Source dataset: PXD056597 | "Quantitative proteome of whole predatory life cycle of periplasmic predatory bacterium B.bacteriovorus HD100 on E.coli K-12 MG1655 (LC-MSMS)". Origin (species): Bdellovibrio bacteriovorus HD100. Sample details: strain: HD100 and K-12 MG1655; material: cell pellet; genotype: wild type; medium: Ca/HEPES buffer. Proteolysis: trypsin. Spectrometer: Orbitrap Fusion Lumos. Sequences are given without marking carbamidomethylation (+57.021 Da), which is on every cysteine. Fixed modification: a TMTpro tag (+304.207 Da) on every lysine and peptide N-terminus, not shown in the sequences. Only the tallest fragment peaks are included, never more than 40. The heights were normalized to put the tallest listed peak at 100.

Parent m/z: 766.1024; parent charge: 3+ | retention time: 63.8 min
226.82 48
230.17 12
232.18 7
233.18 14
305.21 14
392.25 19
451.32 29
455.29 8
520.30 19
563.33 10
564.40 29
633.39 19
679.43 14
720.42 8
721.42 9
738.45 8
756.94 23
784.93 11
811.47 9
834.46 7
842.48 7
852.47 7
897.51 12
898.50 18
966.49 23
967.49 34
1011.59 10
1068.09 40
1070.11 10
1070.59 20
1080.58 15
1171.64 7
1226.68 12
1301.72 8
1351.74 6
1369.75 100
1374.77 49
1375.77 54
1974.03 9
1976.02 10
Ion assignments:
842.48  y7
1171.64  y10 +ISE
563.33  b4++
784.93  b8++
305.21  intact tag
Leading candidate: QKMEISENVINQVR (fairly high)
Modifications: only the fixed ones; Formula: C86[13C]14H172N24[15N]4O30S; Theoretical neutral mass: 2295.2866 Da; Mass error: -0.5 ppm; Cleavages seen: 3 of 13; From protein: Sensory/regulatory protein RpfC (Bd3430, Q6MHV5); Location: 118-131; Organism: Bdellovibrio bacteriovorus; Residues whose order the peaks leave open: Q1-E4, I5-E7, V9-R14
Probably mixed in: SQLSMDLK (2+), giving y1 451.32, b2 520.30, y2 564.40, b3 633.39, y3 679.43, b4 720.42, y5 897.51, b6 966.49